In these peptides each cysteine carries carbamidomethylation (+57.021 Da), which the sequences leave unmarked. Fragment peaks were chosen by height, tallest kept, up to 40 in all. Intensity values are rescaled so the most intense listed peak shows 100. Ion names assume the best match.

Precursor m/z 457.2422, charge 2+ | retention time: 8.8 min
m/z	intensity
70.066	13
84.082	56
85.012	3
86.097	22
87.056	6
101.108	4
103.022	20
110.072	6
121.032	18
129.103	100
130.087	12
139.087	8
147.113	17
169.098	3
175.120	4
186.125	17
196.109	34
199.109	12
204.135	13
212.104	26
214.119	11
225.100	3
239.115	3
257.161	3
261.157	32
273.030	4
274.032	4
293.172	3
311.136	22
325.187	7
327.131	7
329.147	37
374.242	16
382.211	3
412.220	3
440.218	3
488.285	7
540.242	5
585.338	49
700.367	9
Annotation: 70.07 = imm. P; 84.08 = imm. K-NH3; 86.10 = imm. L/I; 87.06 = imm. N; 101.11 = imm. K; 129.10 = y1-H2O; 130.09 = y1-NH3; 147.11 = y1; 186.13 = a2; 196.11 = b2-H2O; 204.14 = y2; 212.10 = internal PN; 214.12 = b2; 261.16 = y3; 293.17 = y6++; 311.14 = b3-H2O; 325.19 = internal PNI; 327.13 = internal DPN; 329.15 = b3; 374.24 = y4; 382.21 = internal PNIG; 440.22 = internal DPNI; 488.29 = y5; 540.24 = b5; 585.34 = y6; 700.37 = y7
Plausible peptides:
1. [Formyl]-GKDPNIGGK - fairly confident, 90%
Modifications: formylation on the N-terminus
Mass error: +3.7 ppm
Matched intensity: 85%
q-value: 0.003
Species: Kuenenia stuttgartiensis
Order taken from the database: G1-K2

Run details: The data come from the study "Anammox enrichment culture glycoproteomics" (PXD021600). Species listed for the study: Candidatus Kuenenia stuttgartensis and Candidatus Brocadia sapporoensis. The study characterises the surface-layer protein glycosylation of anammox bacteria, mainly Ca. Kuenenia stuttgartiensis, using a new untargeted glycoproteomics approach that bins glycan masses from high-resolution shotgun proteomics data. Enrichment culture biomass and a gel-isolated putative surface-layer protein of Ca. Brocadia sapporoensis were analysed. Digestion of the proteins employed trypsin. Acquired on Q Exactive with HCD.